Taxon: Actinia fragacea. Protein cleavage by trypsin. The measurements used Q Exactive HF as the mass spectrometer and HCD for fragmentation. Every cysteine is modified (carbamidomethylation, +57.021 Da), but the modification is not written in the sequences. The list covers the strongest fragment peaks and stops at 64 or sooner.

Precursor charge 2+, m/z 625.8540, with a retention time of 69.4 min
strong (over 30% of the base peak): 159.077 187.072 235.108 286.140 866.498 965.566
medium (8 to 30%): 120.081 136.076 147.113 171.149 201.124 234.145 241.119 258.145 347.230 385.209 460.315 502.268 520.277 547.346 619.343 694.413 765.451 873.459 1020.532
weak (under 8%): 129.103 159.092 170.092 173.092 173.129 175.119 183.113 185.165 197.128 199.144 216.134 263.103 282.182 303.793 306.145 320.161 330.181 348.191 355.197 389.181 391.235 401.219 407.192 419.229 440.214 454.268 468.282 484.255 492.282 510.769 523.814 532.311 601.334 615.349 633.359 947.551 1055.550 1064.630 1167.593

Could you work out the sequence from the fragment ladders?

A precursor at m/z 625.8540 with charge 2+ means a neutral mass of 1249.693 Da.

From the C-terminus, the y series, with water plus one proton (19.018) as its origin:
y1 147.113: +128.095 = K
y2 234.145: +87.032 = S
y3 347.230: +113.085 = L/I
y4 460.315: +113.085 = L/I
y5 547.346: +87.031 = S
y6 694.413: +147.067 = F
y7 765.451: +71.038 = A
y8 866.498: +101.047 = T
y9 965.566: +99.068 = V
y10 1064.630: +99.064 = V
Going from the last y ion to the whole peptide (MH+): 186.07 = a gap that may be W, or A + D, or E + G (this step gives no order)

b series, read from the N-terminus, beginning at a proton (1.007):
b ion 187.072: +186.065 = a gap that may be W, or A + D, or E + G (this step gives no order)
b ion 286.140: +99.068 = V
b ion 385.209: +99.069 = V

These singly charged ions give only part of the sequence: [186.065 Da]VVTAFSLLSK. Each L may be isoleucine.

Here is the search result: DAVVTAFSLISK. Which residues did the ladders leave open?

- DA: calculated 186.064, observed 186.065
Calculated mass 1249.692 Da; observed 1249.693 Da.

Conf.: near certain, 99%
Annotation: 120.081 [imm F] | 129.103 [y1-H2O] | 147.113 [y1] | 159.077 [a2] | 171.149 [internal-VV-CO] | 173.092 [internal-TA] | 173.129 [internal-VT-CO] | 183.113 [internal-VT-H2O] | 187.072 [b2] | 199.144 [internal-VV] | 201.124 [internal-VT] | 216.134 [y2-H2O] | 234.145 [y2] | 235.108 [internal-FS] | 258.145 [a3] | 286.140 [b3] | 306.145 [internal-AFS] | 320.161 [internal-TAF] | 330.181 [internal-FSL-H2O] | 347.230 [y3] | 348.191 [internal-FSL] | 385.209 [b4] | 407.192 [internal-TAFS] | 419.229 [internal-VTAF] | 460.315 [y4] | 523.814 [y10-H2O 2+] | 547.346 [y5] | 694.413 [y6] | 765.451 [y7] | 866.498 [y8] | 947.551 [y9-H2O] | 965.566 [y9] | 1064.630 [y10]